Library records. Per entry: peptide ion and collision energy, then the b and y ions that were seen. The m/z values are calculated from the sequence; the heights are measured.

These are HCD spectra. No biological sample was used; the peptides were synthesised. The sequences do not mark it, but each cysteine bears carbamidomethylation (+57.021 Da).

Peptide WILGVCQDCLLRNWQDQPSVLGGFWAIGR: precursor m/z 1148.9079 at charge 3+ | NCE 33
1630.834=13% [y15]
1628.804=8% [b13]
1573.277=44% [y27(2+)]
1516.734=58% [y26(2+)]
1502.775=20% [y14]
1488.224=9% [y25(2+)]
1438.690=60% [y24(2+)]
1387.748=54% [y13]
1358.674=17% [y23(2+)]
1358.660=17% [b11]
1294.645=23% [y22(2+)]
1259.690=100% [y12]
1237.131=39% [y21(2+)]
1162.637=23% [y11]
1100.574=10% [y19(2+)]
1075.605=15% [y10]
1044.032=13% [y18(2+)]
1029.488=7% [b16(2+)]
976.536=48% [y9]
907.945=6% [b14(2+)]
863.452=58% [y8]
806.431=14% [y7]
749.409=7% [y6]
630.348=12% [y12(2+)]
602.341=10% [y5]
569.345=11% [b5]
470.276=11% [b4]
416.262=11% [y4]
413.255=12% [b3]
345.224=7% [y3]
300.171=86% [b2]
232.140=16% [y2]
175.119=19% [y1]

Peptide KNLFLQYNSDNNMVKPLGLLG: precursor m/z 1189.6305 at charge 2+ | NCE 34
1471.757=4% [y14]
1451.691=5% [b12]
1357.714=6% [y13]
1223.605=10% [b10]
1155.655=6% [y11]
1152.115=5% [b20(2+)]
1125.583=3% [y20(2+)]
1108.579=5% [b9]
1041.613=6% [y10]
1021.547=14% [b8]
953.978=6% [b16(2+)]
927.570=6% [y9]
907.504=21% [b7]
796.529=10% [y8]
791.870=8% [b13(2+)]
744.440=27% [b6]
726.349=7% [b12(2+)]
697.461=87% [y7]
616.382=40% [b5]
569.366=100% [y6]
503.298=37% [b4]
356.229=36% [b3]
243.145=22% [b2]
189.123=19% [y2]

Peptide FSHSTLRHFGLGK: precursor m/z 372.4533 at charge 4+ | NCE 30
829.432=9% [b7]
658.367=7% [y6]
626.849=3% [y11(2+)]
585.794=10% [b10(2+)]
558.320=100% [y10(2+)]
521.308=14% [y5]
514.804=18% [y9(2+)]
483.749=22% [b8(2+)]
464.280=7% [y8(2+)]
447.246=29% [y12(3+)]
418.235=53% [y11(3+)]
407.738=7% [y7(2+)]
390.865=2% [b10(3+)]
374.240=46% [y4]
372.549=3% [y10(3+)]
372.167=3% [b3]
329.687=2% [y6(2+)]
322.835=2% [b8(3+)]
317.218=21% [y3]
261.158=4% [y5(2+)]
235.108=11% [b2]
204.134=82% [y2]
159.113=2% [y3(2+)]
147.113=50% [y1]

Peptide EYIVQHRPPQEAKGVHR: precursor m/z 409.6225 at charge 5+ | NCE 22
546.969=24% [y14(3+)]
513.947=32% [y13(3+)]
471.260=100% [y12(3+)]
468.268=10% [y4]
425.574=13% [y11(3+)]
398.725=5% [y7(2+)]
373.540=5% [y10(3+)]
334.204=12% [y6(2+)]
312.178=4% [y2]
234.638=7% [y4(2+)]
223.138=3% [y6(3+)]
175.119=8% [y1]

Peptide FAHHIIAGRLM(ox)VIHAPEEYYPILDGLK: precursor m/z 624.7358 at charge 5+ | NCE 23
1101.568=4% [b19(2+)]
1020.036=3% [b18(2+)]
918.529=5% [y8]
842.467=6% [b15(2+)]
806.948=2% [b14(2+)]
789.069=21% [b20(3+)]
758.405=3% [y19(3+)]
755.466=79% [y7]
738.419=2% [b13(2+)]
734.714=100% [b19(3+)]
718.869=4% [y12(2+)]
680.360=75% [b18(3+)]
658.413=10% [y6]
637.345=10% [b17(3+)]
632.343=2% [b11(2+)]
619.665=4% [y16(3+)]
606.315=9% [b5]
594.331=1% [b16(3+)]
561.980=5% [b15(3+)]
545.329=20% [y5]
541.300=1% [y9(2+)]
538.301=5% [b14(3+)]
493.231=3% [b4]
459.768=8% [y8(2+)]
432.245=4% [y4]
378.237=71% [y7(2+)]
360.203=4% [b6(2+)]
317.218=5% [y3]
303.661=2% [b5(2+)]
219.113=1% [b2]
147.113=4% [y1]

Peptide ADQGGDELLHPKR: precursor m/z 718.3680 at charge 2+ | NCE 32
1261.617=5% [b12]
1121.606=42% [y10]
1064.585=13% [y9]
1036.469=21% [b10]
1007.563=7% [y8]
899.411=5% [b9]
892.536=18% [y7]
786.326=9% [b8]
763.494=18% [y6]
682.849=8% [y12(2+)]
673.242=7% [b7]
650.410=26% [y5]
625.336=17% [y11(2+)]
561.307=5% [y10(2+)]
537.326=51% [y4]
400.267=100% [y3]
315.130=7% [b3]
187.071=6% [b2]
175.119=29% [y1]

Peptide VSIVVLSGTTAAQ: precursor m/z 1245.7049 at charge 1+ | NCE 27
1099.636=45% [b12]
1028.599=27% [b11]
957.562=10% [b10]
946.520=6% [y10]
856.514=46% [b9]
847.452=29% [y9]
755.466=32% [b8]
748.384=66% [y8]
698.445=43% [b7]
635.299=71% [y7]
611.413=69% [b6]
548.267=28% [y6]
498.329=79% [b5]
491.246=9% [y5]
399.260=100% [b4]
390.198=9% [y4]
300.192=27% [b3]
289.151=6% [y3]
218.114=8% [y2]
147.076=5% [y1]

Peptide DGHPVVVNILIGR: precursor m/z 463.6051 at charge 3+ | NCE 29
931.500=7% [b9]
818.416=59% [b8]
704.373=27% [b7]
685.436=22% [y6]
605.304=58% [b6]
571.393=30% [y5]
506.236=27% [b5]
458.309=100% [y4]
345.224=88% [y3]
310.115=11% [b3]
232.140=11% [y2]
175.119=28% [y1]

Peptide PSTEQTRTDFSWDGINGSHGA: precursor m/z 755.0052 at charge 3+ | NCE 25
1436.644=6% [b12]
1250.565=27% [b11]
1247.544=11% [y12]
1163.533=13% [b10]
1100.476=23% [y11]
1083.478=100% [y20(2+)]
1039.962=82% [y19(2+)]
1016.464=18% [b9]
1013.444=22% [y10]
990.440=23% [b18(2+)]
989.438=27% [y18(2+)]
924.917=35% [y17(2+)]
918.413=13% [b16(2+)]
861.392=37% [b15(2+)]
860.887=22% [y16(2+)]
827.364=75% [y9]
810.363=13% [y15(2+)]
804.850=29% [b14(2+)]
776.339=88% [b13(2+)]
718.826=17% [b12(2+)]
712.337=100% [y8]
655.316=16% [y7]
625.786=36% [b11(2+)]
582.270=19% [b10(2+)]
542.232=69% [y6]
508.736=64% [b9(2+)]
507.225=8% [y10(2+)]
428.189=29% [y5]
415.182=14% [b4]
371.167=6% [y4]
286.140=10% [b3]
284.135=43% [y3]
185.092=74% [b2]
147.076=5% [y2]

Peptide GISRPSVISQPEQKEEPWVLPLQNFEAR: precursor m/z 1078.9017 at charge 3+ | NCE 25
1765.908=5% [b16]
1727.875=5% [y14]
1598.833=9% [y13]
1530.793=1% [b27(2+)]
1507.823=3% [b14]
1495.275=1% [b26(2+)]
1469.790=50% [y12]
1411.230=2% [y24(2+)]
1379.728=11% [b13]
1372.737=5% [y11]
1362.703=1% [y23(2+)]
1300.198=1% [b23(2+)]
1269.653=2% [y21(2+)]
1251.669=14% [b12]
1236.168=2% [b22(2+)]
1213.111=2% [y20(2+)]
1186.658=14% [y10]
1179.626=1% [b21(2+)]
1131.100=32% [b20(2+)]
1105.566=11% [y18(2+)]
1087.589=45% [y9]
1074.558=25% [b19(2+)]
1057.039=1% [y17(2+)]
1025.574=69% [b10]
1025.024=8% [b18(2+)]
992.518=5% [y16(2+)]
974.505=100% [y8]
931.984=6% [b17(2+)]
928.489=7% [y15(2+)]
897.515=8% [b9]
883.458=93% [b16(2+)]
877.453=3% [y7]
818.936=33% [b15(2+)]
810.483=21% [b8]
799.920=1% [y13(2+)]
764.369=4% [y6]
754.415=3% [b14(2+)]
735.399=11% [y12(2+)]
697.399=9% [b7]
690.367=1% [b13(2+)]
636.310=5% [y5]
626.338=1% [b12(2+)]
598.331=1% [b6]
561.817=1% [b11(2+)]
544.298=3% [y9(2+)]
522.267=2% [y4]
513.291=1% [b10(2+)]
511.299=1% [b5]
487.756=2% [y8(2+)]
449.261=1% [b9(2+)]
414.246=10% [b4]
405.745=1% [b8(2+)]
375.199=2% [y3]
246.156=9% [y2]
175.119=5% [y1]
171.113=1% [b2]

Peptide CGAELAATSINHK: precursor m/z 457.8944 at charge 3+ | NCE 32
841.453=17% [y8]
770.416=35% [y7]
699.378=65% [y6]
673.297=19% [b7]
606.323=17% [y12(2+)]
602.260=32% [b6]
598.331=72% [y5]
542.293=18% [y10(2+)]
531.223=43% [b5]
511.299=28% [y4]
421.230=9% [y8(2+)]
418.139=46% [b4]
398.215=31% [y3]
385.711=12% [y7(2+)]
350.193=38% [y6(2+)]
299.669=19% [y5(2+)]
289.096=32% [b3]
284.172=37% [y2]
218.059=19% [b2]
147.113=100% [y1]